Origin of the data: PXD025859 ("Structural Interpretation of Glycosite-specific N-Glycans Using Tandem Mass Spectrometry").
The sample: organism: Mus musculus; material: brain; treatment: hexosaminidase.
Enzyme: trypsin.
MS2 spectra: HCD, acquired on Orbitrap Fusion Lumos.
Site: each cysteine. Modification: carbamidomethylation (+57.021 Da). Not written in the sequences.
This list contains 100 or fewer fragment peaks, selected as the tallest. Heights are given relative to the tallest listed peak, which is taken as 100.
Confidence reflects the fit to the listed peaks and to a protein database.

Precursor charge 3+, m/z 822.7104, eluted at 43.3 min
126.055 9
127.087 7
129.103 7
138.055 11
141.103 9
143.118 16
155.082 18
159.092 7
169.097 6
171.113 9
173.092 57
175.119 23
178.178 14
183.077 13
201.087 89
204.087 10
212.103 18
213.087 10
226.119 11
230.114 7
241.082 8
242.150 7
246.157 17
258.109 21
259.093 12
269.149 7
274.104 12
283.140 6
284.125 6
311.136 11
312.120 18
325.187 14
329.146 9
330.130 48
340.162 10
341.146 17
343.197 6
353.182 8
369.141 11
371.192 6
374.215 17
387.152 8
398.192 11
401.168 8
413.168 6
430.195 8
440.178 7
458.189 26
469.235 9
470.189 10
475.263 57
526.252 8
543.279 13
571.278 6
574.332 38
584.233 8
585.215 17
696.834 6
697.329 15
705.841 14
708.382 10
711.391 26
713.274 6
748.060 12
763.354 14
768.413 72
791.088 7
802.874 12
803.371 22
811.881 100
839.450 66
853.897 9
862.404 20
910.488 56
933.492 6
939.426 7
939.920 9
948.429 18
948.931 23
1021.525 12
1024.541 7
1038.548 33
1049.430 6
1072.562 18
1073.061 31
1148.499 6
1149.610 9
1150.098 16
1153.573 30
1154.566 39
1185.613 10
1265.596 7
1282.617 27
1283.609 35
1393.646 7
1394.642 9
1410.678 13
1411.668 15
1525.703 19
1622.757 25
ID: AEEAGIGDTPN(deam)QEDQAAGHVTQAR
Probability: 0.95
PTMs: deamidation on N11
Molecular formula: C99H156N32O42
Precursor mass error: +1.6 ppm
Intensity explained: 76%
Bond coverage: 21 of 23
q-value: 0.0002
What each peak is: 143.118: int. GI-CO | 171.113: int. GI | 173.092: a2 | 175.119: y1 | 183.077: b2-H2O | 201.087: b2 | 212.103: int. TQ-H2O | 213.087: int. PN(deam) | 230.114: int. TQ | 241.082: int. EE-H2O | 242.150: int. AGI | 246.157: y2 | 258.109: int. QE | 259.093: int. EE | 274.104: int. GDT | 312.120: b3-H2O | 330.130: b3 | 341.146: int. PN(deam)Q | 371.192: int. EAGI | 374.215: y3 | 387.152: int. EEAG | 401.168: b4 | 430.195: a5 | 440.178: b5-H2O | 458.189: b5 | 470.189: int. PN(deam)QE | 475.263: y4 | 543.279: a6 | 571.278: b6 | 574.332: y5 | 585.215: int. PN(deam)QED | 696.834: y13-H2O²⁺ | 697.329: y13-NH3²⁺ | 705.841: y13²⁺ | 711.391: y6 | 713.274: int. PN(deam)QEDQ | 763.354: y14²⁺ | 768.413: y7 | 802.874: y15-H2O²⁺ | 803.371: y15-NH3²⁺ | 811.881: y15²⁺ | 839.450: y8 | 853.897: y16-NH3²⁺ | 862.404: y16²⁺ | 910.488: y9 | 939.426: y18-H2O²⁺ | 939.920: y18-NH3²⁺ | 948.429: y18²⁺ | 948.931: y18²⁺+i | 1021.525: y10-NH3 | 1038.548: y10 | 1153.573: y11 | 1265.596: y12-NH3 | 1282.617: y12 | 1283.609: y12+i | 1393.646: y13-NH3 | 1394.642: y13-NH3+i | 1410.678: y13 | 1525.703: y14 | 1622.757: y15